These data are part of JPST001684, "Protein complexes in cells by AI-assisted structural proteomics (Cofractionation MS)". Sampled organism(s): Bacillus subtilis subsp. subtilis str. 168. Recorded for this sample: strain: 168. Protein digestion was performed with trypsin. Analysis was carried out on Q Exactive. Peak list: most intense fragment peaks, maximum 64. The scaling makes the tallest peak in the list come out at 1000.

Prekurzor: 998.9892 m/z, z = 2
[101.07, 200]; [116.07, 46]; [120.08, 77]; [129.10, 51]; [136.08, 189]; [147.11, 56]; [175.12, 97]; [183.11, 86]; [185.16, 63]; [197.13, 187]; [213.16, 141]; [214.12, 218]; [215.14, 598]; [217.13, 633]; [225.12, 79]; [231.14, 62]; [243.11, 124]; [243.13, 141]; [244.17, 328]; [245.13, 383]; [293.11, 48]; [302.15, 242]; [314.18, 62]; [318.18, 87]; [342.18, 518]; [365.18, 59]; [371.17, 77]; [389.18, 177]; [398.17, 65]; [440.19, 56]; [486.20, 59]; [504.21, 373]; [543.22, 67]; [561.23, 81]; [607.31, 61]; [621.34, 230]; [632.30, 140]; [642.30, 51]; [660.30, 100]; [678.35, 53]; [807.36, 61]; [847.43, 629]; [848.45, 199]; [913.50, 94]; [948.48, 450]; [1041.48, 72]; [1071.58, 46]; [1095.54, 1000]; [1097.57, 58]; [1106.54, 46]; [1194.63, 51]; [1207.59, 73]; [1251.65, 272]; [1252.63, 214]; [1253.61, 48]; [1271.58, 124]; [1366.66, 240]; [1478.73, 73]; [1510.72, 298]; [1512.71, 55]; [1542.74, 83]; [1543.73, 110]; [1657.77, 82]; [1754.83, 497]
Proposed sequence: E[Methyl]VPFGSDGVFTPEGFVE[Methyl]R (prob. 85%)
Elemental formula: C92H133N21O29 | Monoisotopic mass: 1995.9578 Da | Error: +3.0 ppm | Explained intensity: 61% | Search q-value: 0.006 | Species: Bacillus subtilis | Precursor neutral mass: 1995.964 Da | Order not shown by the fragments: E1-V2, G5-S6, P12-E13, G14-V16
Peaks accounted for: 1095.54 = y9, 217.13 = internal-PF-28, 847.43 = y7, 215.14 = a2, 1754.83 = y16, 948.48 = y8, 245.13 = internal-PF, 504.21 = internal-PFGSD, 1510.72 = y14, 1251.65 = y11, 302.15 = internal-PFG, 1366.66 = y12, 621.34 = y5, 197.13 = internal-VP, 389.18 = internal-PFGS, 243.13 = b2, 175.12 = y1, 318.18 = y2, 1657.77 = y15, 225.12 = b2-18, 120.08 = F immonium, 1194.63 = y10, 116.07 = a1